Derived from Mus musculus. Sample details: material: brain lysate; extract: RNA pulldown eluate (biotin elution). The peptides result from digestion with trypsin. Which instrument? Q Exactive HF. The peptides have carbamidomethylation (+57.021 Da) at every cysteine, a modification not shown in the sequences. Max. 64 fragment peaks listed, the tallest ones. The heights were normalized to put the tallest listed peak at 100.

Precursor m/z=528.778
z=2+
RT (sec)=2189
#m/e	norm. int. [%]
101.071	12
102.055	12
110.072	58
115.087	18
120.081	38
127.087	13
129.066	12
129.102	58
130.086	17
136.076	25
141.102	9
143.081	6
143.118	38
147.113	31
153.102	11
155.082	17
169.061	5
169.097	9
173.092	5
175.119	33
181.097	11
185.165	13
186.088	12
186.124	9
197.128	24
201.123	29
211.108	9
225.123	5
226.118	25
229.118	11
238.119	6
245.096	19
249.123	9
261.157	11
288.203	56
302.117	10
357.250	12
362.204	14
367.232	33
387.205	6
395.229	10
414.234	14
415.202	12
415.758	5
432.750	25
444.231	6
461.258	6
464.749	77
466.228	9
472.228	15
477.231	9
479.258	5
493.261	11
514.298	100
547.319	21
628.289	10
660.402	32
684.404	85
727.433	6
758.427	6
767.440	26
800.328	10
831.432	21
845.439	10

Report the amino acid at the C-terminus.
Arginine [R].

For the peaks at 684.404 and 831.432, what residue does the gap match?
Peak-to-peak difference 147.028; matches methionine (M) with oxidation, residue mass 147.035.

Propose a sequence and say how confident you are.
{"AGPM[+15.9949]GLPEIR": "very strong, 99%"}

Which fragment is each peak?
y1 (175.119), y2 (288.203), y4 (514.298), y6 (684.404), y7 (831.432), y8²⁺ (464.749), y9²⁺ (493.261), b2 (129.066), b3 (226.118), y7-CH4SO (767.440), y8-CH4SO²⁺ (432.750), y9-CH4SO²⁺ (461.258), b6-CH4SO (479.258), a2 (101.071), int(GPM[+15.9949]) (302.117), int(PM[+15.9949]GL) (415.202), E immonium (102.055)

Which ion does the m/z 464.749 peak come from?
Ion: y8²⁺. m/z: 464.749. Corresponds to the last 8 residues (PMGLPEIR), charge 2+.

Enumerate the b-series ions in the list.
b2 and b3.

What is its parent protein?
Phosphatase and actin regulator 1 (Phactr1, Q2M3X8), residues 354 to 363.

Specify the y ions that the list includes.
y1, y2, y4, y6, y7, y8 and y9.